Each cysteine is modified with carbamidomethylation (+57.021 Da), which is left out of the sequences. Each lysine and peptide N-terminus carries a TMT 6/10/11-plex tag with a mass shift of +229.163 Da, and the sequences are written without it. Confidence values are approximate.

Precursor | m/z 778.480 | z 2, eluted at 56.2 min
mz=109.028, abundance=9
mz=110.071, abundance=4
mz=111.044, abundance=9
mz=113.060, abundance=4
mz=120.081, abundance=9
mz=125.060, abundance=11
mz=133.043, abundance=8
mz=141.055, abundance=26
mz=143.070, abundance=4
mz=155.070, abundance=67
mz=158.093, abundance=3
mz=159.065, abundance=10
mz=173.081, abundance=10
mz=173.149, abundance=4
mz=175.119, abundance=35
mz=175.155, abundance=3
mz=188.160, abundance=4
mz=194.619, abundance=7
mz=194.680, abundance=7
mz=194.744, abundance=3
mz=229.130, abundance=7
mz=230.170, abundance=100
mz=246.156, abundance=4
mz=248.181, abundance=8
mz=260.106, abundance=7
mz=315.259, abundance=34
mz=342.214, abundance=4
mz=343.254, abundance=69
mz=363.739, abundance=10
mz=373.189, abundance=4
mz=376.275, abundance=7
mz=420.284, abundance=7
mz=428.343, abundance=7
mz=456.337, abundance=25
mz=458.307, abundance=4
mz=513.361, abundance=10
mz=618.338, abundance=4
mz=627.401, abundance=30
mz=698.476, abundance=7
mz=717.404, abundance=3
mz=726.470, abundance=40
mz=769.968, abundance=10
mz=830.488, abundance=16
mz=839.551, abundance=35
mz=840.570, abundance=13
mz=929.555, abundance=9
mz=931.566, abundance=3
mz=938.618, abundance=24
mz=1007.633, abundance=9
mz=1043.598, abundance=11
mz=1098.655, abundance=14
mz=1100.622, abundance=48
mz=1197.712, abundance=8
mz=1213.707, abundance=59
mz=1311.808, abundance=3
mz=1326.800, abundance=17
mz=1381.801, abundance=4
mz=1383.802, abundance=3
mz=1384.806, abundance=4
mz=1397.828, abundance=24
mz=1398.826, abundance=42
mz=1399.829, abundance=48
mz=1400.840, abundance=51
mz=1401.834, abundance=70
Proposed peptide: LLGNVLVCVLAR [0.99]
Theoretical neutral mass: 1554.9483 Da
Protein match: Hemoglobin subunit delta (HBD, P02042)
Protein positions: 106-117
Species: Homo sapiens
Order not shown by the fragments: none
Matched peaks:
230.170  cleaved tag
343.254  b1
1213.707  y11
1100.622  y10
726.470  b5
175.119  y1
839.551  b6
315.259  a1
627.401  b4
456.337  b2
938.618  b7
830.488  y7
1098.655  b8
1043.598  y9
769.968  prec-NH3^2
513.361  b3
929.555  y8
133.043  C(cam) immonium
1197.712  b9
428.343  a2
260.106  int(VC)
229.130  y2-NH3
698.476  a5
458.307  y4
342.214  y3-NH3
618.338  y5
373.189  int(LVC)
246.156  y2
158.093  y1-NH3
717.404  y6

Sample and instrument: The sample derives from Homo sapiens. Synovial tissue lysed in SDT buffer (SDS, Tris, DTT), trypsin digestion, TMT labelling, high pH reversed-phase fractionation into fractions, LC-MS/MS on Q Exactive. Sample details: run type: fraction series; material: synovial tissue; mixed groups: rheumatoid arthritis pools and osteoarthritis pools; extract: high pH reversed-phase peptide fraction. Proteolytic enzyme: trypsin. These are HCD spectra acquired on Q Exactive.